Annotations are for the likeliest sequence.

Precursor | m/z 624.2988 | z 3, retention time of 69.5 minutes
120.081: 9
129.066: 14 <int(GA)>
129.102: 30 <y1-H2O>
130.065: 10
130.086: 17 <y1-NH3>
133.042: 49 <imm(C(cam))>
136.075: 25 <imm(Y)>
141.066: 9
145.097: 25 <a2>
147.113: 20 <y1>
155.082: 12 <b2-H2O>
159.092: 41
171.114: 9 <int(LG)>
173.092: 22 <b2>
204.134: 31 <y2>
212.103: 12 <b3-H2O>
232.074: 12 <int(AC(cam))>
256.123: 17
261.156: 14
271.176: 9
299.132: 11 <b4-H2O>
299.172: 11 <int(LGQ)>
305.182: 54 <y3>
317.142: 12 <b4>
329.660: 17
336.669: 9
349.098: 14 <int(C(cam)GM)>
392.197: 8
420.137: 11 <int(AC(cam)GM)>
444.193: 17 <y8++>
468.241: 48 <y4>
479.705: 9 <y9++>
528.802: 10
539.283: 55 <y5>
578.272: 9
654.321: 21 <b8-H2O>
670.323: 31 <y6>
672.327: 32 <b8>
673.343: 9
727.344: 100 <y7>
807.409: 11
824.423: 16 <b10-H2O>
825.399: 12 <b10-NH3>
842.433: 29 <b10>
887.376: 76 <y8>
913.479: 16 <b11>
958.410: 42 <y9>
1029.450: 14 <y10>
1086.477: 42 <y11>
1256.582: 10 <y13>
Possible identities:
* ATGSLGQGLGAAC(cam)GMAYTGK (confident, 99%)
Molecular formula: C77H127N23O27S2
Monoisotopic mass: 1869.8713 Da
Share of listed intensity explained: 84%
Cleavages seen: 15 of 19
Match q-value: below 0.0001
Source protein: Transketolase (TKT, P29401)
Residues: 121-140
Species: Homo sapiens
Cleavage: one end was not made by the enzyme

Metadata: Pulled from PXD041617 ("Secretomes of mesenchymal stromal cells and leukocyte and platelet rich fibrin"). The specimen is from Homo sapiens. Peptides were generated by digestion with trypsin. Mass spectrometer: LTQ Orbitrap Elite. Fragmentation method: HCD.